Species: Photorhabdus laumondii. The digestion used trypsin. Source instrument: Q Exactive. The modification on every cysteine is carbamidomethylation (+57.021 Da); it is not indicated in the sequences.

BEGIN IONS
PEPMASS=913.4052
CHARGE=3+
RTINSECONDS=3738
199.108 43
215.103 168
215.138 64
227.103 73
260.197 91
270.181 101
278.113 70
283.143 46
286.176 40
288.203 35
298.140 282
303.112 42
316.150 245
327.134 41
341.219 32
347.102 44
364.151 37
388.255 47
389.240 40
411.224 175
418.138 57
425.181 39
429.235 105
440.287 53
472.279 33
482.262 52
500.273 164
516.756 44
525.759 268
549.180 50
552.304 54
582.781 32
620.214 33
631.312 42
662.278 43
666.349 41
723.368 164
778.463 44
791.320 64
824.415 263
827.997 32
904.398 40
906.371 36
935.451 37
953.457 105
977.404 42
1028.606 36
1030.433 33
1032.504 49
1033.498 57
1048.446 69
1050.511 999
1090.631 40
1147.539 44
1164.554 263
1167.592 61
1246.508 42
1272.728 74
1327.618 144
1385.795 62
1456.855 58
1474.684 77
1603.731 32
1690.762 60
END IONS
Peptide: DVTLAMDCAASEFYNPETGNYELK
ID confidence: 0.99
PTMs: only the fixed ones
Precursor error: +1.8 ppm
Share of listed intensity explained: 83%
From protein: Enolase (eno, Q7N835)
Position in protein: 240-263
Observed mass: 2737.194 Da
Order not fixed by the main ion series: D1-V2, D7-C8, L23-K24
Marked peaks:
199.108	int PE-CO
215.103	b2
215.138	int TL
227.103	int PE
260.197	y2
278.113	int YN
286.176	int TLA
298.140	b3-H2O
303.112	int CAA
316.150	b3
347.102	int DCA
364.151	int SEF
389.240	y3
411.224	b4-H2O
418.138	int DCAA
425.181	int FYN
429.235	b4
472.279	a5
482.262	b5-H2O
500.273	b5
516.756	y9-H2O²⁺
525.759	y9²⁺
552.304	y4
582.781	y10²⁺
631.312	b6
662.278	int PETGNY
666.349	y5
723.368	y6
824.415	y7
906.371	b8
935.451	y8-H2O
953.457	y8
977.404	b9
1030.433	b10-H2O
1032.504	y9-H2O
1033.498	y9-H2O M+1
1048.446	b10
1050.511	y9
1164.554	y10
1246.508	b12-H2O
1327.618	y11
1474.684	y12
1603.731	y13
1690.762	y14
Another precursor seems to contribute: GIVVAIDKDVVLVDAGLK, charge 2, m/z 912.55; its peaks: b3 270.181, y4 388.255, b5 440.287, y10 1028.606